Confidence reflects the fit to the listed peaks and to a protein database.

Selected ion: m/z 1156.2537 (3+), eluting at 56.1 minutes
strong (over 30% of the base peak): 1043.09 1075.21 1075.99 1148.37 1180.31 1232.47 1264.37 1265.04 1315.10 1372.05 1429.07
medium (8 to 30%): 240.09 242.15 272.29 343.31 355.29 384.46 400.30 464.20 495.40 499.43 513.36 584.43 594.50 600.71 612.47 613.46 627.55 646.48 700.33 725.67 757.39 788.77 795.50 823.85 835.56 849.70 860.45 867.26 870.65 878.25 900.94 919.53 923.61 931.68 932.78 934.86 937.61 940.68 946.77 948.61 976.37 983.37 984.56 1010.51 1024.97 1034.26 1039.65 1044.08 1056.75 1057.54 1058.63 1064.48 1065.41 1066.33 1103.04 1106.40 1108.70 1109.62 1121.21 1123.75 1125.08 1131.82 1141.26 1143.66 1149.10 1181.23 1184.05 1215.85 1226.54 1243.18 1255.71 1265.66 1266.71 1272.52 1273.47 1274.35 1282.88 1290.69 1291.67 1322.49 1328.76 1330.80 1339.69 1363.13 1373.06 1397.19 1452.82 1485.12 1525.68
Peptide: VTGIQLLNTPAPLPTSC(+57.02)NPSDM(+15.99)SHGYVTVKPR 99%
Modified residues: carbamidomethylation on C17 and oxidation on M22; Chemical formula: C150H244N42O48S2; Precursor error: +0.2 ppm; Share of listed intensity explained: 38%; Bonds covered: 16 of 31; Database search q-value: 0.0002; Protein match: Bifunctional epoxide hydrolase 2 (EPHX2, P34913); Taxon: Homo sapiens; Residues the ladder does not order: V1-L6, P14-T15, C17-D21, G25-V29, P31-R32
Ion assignments:
- y2, 272.29
- y3, 400.30
- y4 or b5, 499.43
- b6-H2O, 594.50
- b6, 612.47
- b6 M+1, 613.46
- b7, 725.67
- y8, 919.53
- b9-NH3 or y16-H2O^2+, 923.61
- y16^2+, 932.78
- b9, 940.68
- y17^2+, 976.37
- y9-NH3, 1039.65
- y9, 1056.75
- y19^2+, 1075.21
- b11, 1108.70
- b11 M+1, 1109.62
- y20^2+, 1131.82
- y10, 1143.66
- y21^2+, 1180.31
- y22^2+, 1215.85
- y23^2+, 1264.37
- y11, 1290.69
- y11 M+1, 1291.67
- y24^2+, 1315.10
- y25^2+, 1372.05
- y27^2+ or b28^2+, 1485.12

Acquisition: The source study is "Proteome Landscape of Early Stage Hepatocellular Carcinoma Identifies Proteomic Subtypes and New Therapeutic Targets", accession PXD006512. Sample from Homo sapiens. Digested with trypsin. Acquisition details: instrument Orbitrap Fusion, fragmentation HCD. Fragment m/z values are accurate only to about 0.5.